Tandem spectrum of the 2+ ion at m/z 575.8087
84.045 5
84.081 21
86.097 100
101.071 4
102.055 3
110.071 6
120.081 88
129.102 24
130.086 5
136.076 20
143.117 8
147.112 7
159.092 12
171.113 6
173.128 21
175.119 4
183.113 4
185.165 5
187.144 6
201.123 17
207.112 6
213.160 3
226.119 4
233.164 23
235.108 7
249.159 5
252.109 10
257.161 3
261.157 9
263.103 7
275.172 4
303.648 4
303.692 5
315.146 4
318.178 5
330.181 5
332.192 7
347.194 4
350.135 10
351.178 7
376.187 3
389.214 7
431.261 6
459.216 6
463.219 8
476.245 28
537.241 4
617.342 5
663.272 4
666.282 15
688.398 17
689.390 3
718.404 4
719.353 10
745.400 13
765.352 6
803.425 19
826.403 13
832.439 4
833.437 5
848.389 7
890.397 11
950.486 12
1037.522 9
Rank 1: LSFDIVSNQK - 99%
Theoretical neutral mass: 1149.6030 Da; Intensity explained: 63%; Bonds covered: 8 of 9; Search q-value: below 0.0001; Observed mass: 1149.603 Da
Assignments:
84.045 5 immonium Q-NH3
84.081 21 immonium K-NH3
86.097 100 immonium L/I
101.071 4 immonium Q
102.055 3 ?
110.071 6 ?
120.081 88 immonium F
129.102 24 y1-H2O
130.086 5 y1-NH3
136.076 20 ?
143.117 8 ?
147.112 7 y1
159.092 12 ?
171.113 6 ?
173.128 21 a2
175.119 4 ?
183.113 4 b2-H2O
185.165 5 int(IV-CO)
187.144 6 ?
201.123 17 b2
207.112 6 int(SF-CO)
213.160 3 int(IV)
226.119 4 ?
233.164 23 ?
235.108 7 int(SF)
249.159 5 ?
252.109 10 ?
257.161 3 y2-H2O
261.157 9 ?
263.103 7 int(FD)
275.172 4 y2
303.648 4 ?
303.692 5 ?
315.146 4 ?
318.178 5 ?
330.181 5 b3-H2O
332.192 7 ?
347.194 4 ?
350.135 10 int(SFD)
351.178 7 ?
376.187 3 int(FDI)
389.214 7 y3
431.261 6 ?
459.216 6 y4-NH3
463.219 8 b4
476.245 28 y4
537.241 4 ?
617.342 5 ?
663.272 4 ?
666.282 15 ?
688.398 17 y6
689.390 3 ?
718.404 4 ?
719.353 10 ?
745.400 13 ?
765.352 6 ?
803.425 19 y7
826.403 13 ?
832.439 4 ?
833.437 5 ?
848.389 7 ?
890.397 11 ?
950.486 12 y8
1037.522 9 y9
Another precursor seems to contribute: NHVGEEVTIGAWVANK [z=3] - b2 252.109, y2 261.157, y3 332.192, b3 351.178, y4 431.261, b5 537.241, y5 617.342, b6 666.282, y7 745.400, b7 765.352

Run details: The sample originates from Streptococcus mutans serotype C. Sample conditions: material: cytoplasmic membrane; medium: Terleckyj defined medium; genotype: wild type. Peptides were generated by digestion with trypsin. Instrument of acquisition: Q Exactive HF.